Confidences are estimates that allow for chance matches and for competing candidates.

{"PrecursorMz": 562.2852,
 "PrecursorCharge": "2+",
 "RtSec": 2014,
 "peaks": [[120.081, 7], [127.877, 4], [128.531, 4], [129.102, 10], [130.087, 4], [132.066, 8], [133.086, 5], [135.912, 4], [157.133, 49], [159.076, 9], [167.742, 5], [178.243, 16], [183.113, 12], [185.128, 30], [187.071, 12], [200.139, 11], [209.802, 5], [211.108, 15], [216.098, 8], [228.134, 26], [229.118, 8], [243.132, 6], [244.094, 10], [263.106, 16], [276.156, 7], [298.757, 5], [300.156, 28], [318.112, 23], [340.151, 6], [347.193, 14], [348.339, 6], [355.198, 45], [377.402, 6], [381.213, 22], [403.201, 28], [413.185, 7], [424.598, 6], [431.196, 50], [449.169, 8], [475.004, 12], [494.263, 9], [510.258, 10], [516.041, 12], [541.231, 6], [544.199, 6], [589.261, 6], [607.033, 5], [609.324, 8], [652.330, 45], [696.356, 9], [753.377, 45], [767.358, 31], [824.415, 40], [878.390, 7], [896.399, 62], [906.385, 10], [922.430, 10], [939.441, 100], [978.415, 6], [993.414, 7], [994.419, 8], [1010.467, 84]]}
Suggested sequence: IADAGSVEYAK, 99%
Modified residues: none
Chemical formula: C49H78N12O18
Precursor mass error: +0.1 ppm
Matched intensity: 40%
Protein match: Tagatose 1,6-diphosphate aldolase (lacD, Q97QL3)
Residues: 171-181
Protein's organism: Streptococcus pneumoniae
Neutral mass: 1122.556 Da
Stretches of unproven order: I1-A2, Y9-K11
Marked peaks: y1-H2O = 129.10, y1-NH3 = 130.09, a2 = 157.13, internal AD-CO = 159.08, b2 = 185.13, internal AD = 187.07, y2-H2O = 200.14, internal VE-H2O = 211.11, internal AGS = 216.10, internal VE = 229.12, internal DAG = 244.09, b3 = 300.16, y3 = 381.21, y4 = 510.26, y5 = 609.32, y6 = 696.36, y7 = 753.38, y8 = 824.42, y9 = 939.44
Probable second peptide in the scan: LNEDGTFAEK, charge 2, m/z 562.27; its peaks: b2 = 228.13, y2 = 276.16, y3 = 347.19, y4 = 494.26, y6 = 652.33, y7 = 767.36, y8 = 896.40

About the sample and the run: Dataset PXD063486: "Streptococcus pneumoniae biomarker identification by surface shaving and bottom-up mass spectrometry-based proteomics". Sample: Streptococcus pneumoniae. Conditions of this sample: strain: CCUG 17113; material: intact cells (surface-shaved peptides); medium: Columbia agar with 5% horse blood; time: 18 h (stationary phase); extract: trypsin surface shaving; method: Orbitrap Fusion Lumos, DDA. The protease used was trypsin.